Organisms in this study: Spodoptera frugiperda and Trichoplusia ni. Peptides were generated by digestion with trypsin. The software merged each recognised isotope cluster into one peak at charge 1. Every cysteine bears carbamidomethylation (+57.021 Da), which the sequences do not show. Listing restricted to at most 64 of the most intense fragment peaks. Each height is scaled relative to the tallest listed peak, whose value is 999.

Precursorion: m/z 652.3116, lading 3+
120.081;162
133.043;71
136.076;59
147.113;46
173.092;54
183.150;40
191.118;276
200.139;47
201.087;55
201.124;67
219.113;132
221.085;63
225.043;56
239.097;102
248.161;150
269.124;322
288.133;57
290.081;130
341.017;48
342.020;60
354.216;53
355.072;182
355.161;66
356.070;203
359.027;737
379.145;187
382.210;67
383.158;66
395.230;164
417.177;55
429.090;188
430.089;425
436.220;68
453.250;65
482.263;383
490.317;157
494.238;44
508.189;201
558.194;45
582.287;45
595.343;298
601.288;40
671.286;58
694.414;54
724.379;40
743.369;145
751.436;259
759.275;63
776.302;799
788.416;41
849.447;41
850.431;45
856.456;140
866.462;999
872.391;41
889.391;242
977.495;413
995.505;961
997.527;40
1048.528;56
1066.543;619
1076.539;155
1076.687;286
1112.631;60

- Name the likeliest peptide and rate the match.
  AFCEPGNIAEN(deam)GVLSFTK, probability 99%

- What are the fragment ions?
  866.462 = y8, 995.505 = y9, 776.302 = b7, 1066.543 = y10, 977.495 = y9-H2O, 482.263 = y4, 269.124 = internal-PGN, 595.343 = y5, 191.118 = a2, 751.436 = y7, 889.391 = b8, 508.189 = b4, 379.145 = b3, 395.230 = y3, 120.081 = F immonium, 248.161 = y2, 219.113 = b2, 290.081 = internal-CE, 133.043 = C(cam) immonium, 382.210 = internal-PGNI, 201.124 = internal-LS, 759.275 = b7-NH3, 1048.528 = y10-H2O, 201.087 = internal-AE, 173.092 = internal-AE-CO, 694.414 = y6, 147.113 = y1, 582.287 = internal-PGNIAE, 724.379 = y14^2

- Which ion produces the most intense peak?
  The peak at m/z 866.462 comes from y8, that is, the last 8 residues (NGVLSFTK), charge 1+.